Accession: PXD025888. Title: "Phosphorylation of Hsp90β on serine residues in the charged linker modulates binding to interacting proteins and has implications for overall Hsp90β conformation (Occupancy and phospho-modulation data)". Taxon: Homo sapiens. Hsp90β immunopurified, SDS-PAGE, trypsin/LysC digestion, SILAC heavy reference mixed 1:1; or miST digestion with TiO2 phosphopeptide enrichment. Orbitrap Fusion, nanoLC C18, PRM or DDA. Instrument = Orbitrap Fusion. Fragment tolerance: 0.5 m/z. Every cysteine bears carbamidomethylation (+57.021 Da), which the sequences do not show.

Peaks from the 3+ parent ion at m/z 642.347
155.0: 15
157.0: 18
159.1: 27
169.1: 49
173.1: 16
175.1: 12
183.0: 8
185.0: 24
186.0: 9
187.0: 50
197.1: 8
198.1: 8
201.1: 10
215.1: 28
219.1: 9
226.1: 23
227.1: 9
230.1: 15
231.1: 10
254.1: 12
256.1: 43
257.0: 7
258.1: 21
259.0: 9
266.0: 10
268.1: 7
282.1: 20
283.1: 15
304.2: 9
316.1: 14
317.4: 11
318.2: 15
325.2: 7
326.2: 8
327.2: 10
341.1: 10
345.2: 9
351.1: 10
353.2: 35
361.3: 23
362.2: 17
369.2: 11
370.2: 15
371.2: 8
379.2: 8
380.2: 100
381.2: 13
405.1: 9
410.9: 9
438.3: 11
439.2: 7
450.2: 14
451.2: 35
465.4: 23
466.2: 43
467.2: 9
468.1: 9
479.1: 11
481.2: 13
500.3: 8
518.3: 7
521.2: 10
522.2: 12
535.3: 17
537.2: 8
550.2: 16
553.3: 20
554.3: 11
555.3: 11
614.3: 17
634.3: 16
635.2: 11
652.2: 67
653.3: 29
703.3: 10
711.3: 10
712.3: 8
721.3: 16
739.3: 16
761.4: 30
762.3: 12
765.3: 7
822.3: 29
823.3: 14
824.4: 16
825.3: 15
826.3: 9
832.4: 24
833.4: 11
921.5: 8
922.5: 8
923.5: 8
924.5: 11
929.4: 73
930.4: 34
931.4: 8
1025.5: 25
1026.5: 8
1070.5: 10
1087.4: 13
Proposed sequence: PSPAISVSVSAPAFYAPQK[Label:13C(6)15N(2)]
Chance of being right: 99%
Runners-up: none close
Mods: a heavy SILAC label on K19 | Calculated monoisotopic mass: 1924.0186 Da | Bonds covered: 15 of 18 | Measured neutral mass: 1924.019 Da | Order not shown by the fragments: P1-S2, S10-A11, P17-Q18
Fragment ions:
- 155.0: y1
- 157.0: a2
- 185.0: b2
- 254.1: a3
- 282.1: b3
- 325.2: a4
- 353.2: b4
- 380.2: y3
- 381.2: y3 iso1
- 438.3: a5
- 451.2: y4
- 465.4: y8^2
- 466.2: b5
- 467.2: b5 iso1
- 535.3: b6-H2O or y10-H2O^2
- 553.3: b6
- 614.3: y5
- 634.3: b7-H2O
- 652.2: b7
- 653.3: b7 iso1
- 739.3: b8
- 761.4: y6
- 762.3: y6 iso1
- 822.3: y16^2 or b17^2
- 832.4: y7
- 833.4: y7 iso1
- 929.4: y8
- 930.4: y8 iso1
- 1087.4: y10